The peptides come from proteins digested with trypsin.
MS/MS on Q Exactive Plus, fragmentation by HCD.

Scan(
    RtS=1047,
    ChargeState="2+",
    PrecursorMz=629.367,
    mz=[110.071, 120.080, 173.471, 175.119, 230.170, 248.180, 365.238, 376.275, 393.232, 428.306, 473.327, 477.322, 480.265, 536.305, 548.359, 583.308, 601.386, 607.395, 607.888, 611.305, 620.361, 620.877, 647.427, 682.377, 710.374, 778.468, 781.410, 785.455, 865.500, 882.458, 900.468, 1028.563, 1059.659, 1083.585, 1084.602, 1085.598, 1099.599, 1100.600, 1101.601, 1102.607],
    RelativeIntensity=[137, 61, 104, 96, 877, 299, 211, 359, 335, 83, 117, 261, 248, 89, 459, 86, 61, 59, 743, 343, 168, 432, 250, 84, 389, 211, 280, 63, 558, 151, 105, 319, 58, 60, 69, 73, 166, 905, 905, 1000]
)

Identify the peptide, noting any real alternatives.
(+229.16)-YSMVATK(+229.16)
Probability correct: 99%
Other possibilities: none close

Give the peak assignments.
376.275 → y1+
477.322 → y2+
548.359 → y3+
647.427 → y4+
778.468 → y5+
865.500 → y6+
393.232 → b1+
480.265 → b2+
611.305 → b3+
710.374 → b4+
781.410 → b5+
882.458 → b6+
365.238 → a1+
583.308 → a3+
682.377 → a4+
620.361 → precursor-H2O++
230.170 → cleaved tag

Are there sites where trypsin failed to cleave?
The peptide contains none.

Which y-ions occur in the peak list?
y1, y2, y3, y4, y5 and y6.

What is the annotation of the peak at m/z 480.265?
The m/z 480.265 peak is b2+, meaning the first 2 residues (YS), charge 1+.